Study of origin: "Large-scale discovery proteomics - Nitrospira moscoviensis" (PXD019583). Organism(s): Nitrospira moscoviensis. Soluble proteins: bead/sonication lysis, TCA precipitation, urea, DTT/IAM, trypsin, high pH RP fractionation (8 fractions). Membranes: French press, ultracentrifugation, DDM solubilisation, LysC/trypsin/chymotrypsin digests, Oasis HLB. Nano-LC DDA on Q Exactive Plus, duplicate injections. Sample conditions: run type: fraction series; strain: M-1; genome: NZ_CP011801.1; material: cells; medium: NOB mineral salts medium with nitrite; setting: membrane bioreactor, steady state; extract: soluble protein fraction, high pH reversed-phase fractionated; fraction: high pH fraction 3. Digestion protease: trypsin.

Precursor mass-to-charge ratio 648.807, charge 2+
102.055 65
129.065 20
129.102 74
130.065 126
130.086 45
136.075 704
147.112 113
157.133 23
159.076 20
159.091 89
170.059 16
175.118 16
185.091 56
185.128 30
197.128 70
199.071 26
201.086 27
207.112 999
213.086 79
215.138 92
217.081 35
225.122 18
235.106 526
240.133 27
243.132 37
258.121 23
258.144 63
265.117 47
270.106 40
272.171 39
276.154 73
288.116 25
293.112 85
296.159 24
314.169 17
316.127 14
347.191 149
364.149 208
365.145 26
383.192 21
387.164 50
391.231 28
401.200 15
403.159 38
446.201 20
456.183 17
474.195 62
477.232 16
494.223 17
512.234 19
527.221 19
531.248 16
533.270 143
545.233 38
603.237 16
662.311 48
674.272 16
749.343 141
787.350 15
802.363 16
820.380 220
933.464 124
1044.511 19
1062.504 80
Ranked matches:
1. AYEIASEWAEK (99%)
PTMs: none | Molecular formula: C59H85N13O20 | Intensity explained: 86% | Protein: Pyruvate:ferredoxin oxidoreductase gamma subunit (porC, A0A0K2G9G6) | Location: 211-221 | Organism: Nitrospira moscoviensis
Peaks accounted for: 147.11: y1+, 276.15: y2+, 347.19: y3+, 533.27: y4+, 662.31: y5+, 749.34: y6+, 820.38: y7+, 933.46: y8+, 1062.50: y9+, 235.11: b2+, 364.15: b3+, 477.23: b4+, 129.10: y1-H2O+, 130.09: y1-NH3+, 258.14: y2-H2O+, 802.36: y7-H2O+, 207.11: a2+, 157.13: internal-IA-CO, 159.08: internal-AS, 185.13: internal-IA, 199.07: internal-SE-H2O, 201.09: internal-AE, 215.14: internal-EI-CO, 217.08: internal-SE, 225.12: internal-EI-H2O, 243.13: internal-EI, 258.12: internal-WA, 265.12: internal-YE-CO, 270.11: internal-ASE-H2O, 288.12: internal-ASE, 293.11: internal-YE, 296.16: internal-EIA-H2O, 314.17: internal-EIA, 316.13: internal-EW, 387.16: internal-EWA, 401.20: internal-EIAS, 403.16: internal-SEW, 474.20: internal-ASEW, 102.06: imm E, 136.08: imm Y, 159.09: imm W